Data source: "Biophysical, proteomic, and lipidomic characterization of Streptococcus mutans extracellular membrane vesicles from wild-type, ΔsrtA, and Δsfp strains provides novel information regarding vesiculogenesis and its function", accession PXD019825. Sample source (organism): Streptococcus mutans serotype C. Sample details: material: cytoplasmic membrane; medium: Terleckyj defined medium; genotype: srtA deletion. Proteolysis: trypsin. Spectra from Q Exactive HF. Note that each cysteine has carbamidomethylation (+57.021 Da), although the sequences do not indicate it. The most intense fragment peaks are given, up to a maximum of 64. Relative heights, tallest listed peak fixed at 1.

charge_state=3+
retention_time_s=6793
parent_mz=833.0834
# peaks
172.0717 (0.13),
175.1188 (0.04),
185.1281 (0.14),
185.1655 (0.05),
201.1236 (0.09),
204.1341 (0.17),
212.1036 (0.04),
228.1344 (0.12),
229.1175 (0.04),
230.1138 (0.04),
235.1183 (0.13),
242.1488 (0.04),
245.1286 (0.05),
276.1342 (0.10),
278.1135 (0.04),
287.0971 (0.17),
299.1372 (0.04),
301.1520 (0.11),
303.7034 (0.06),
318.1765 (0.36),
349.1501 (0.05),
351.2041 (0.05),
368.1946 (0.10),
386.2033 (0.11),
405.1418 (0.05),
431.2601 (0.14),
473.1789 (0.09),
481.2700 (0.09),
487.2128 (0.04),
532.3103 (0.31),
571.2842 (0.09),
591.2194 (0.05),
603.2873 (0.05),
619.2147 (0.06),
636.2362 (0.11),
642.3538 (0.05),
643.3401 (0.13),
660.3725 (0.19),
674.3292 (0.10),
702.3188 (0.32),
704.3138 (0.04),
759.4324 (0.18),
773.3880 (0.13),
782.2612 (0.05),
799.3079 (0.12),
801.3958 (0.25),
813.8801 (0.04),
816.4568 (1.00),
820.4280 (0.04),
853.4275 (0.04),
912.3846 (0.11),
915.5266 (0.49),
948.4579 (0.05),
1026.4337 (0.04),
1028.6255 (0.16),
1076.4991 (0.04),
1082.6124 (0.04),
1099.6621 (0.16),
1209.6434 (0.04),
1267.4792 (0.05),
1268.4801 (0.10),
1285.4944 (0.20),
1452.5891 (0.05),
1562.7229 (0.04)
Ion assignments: 204.1341 -> y2 +GK, 318.1765 -> y3 +N, 431.2601 -> y4 +I, 532.3103 -> y5 +T, 660.3725 -> y6 +Q, 759.4324 -> y7 +V, 816.4568 -> y8 +G, 915.5266 -> y9 +V, 1028.6255 -> y10 +L, 1099.6621 -> y11 +A, 172.0717 -> b2 +NG, 287.0971 -> b3 +D, 473.1789 -> b4 +W, 636.2362 -> b5 +Y, 799.3079 -> b6 +Y, 912.3846 -> b7 +L, 1026.4337 -> b8 +N, 1285.4944 -> b11 +SDG, 301.1520 -> y3-NH3, 642.3538 -> y6-H2O, 643.3401 -> y6-NH3, 1082.6124 -> y11-NH3, 619.2147 -> b5-NH3, 1267.4792 -> b11-H2O, 1268.4801 -> b11-NH3, 1452.5891 -> b13-NH3, 185.1281 -> int(IA), 212.1036 -> int(QT-H2O), 228.1344 -> int(LN), 230.1138 -> int(QT), 242.1488 -> int(GIA), 386.2033 -> int(GVQT)
Candidate: NGDWYYLNSDGIALVGVQTINGK
Match confidence: 99%
Calculated monoisotopic mass: 2496.2285 Da; Error: -0.1 ppm; Share of listed intensity explained: 68%; Backbone bonds with an ion: 18 of 22; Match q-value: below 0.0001; Precursor neutral mass: 2496.228 Da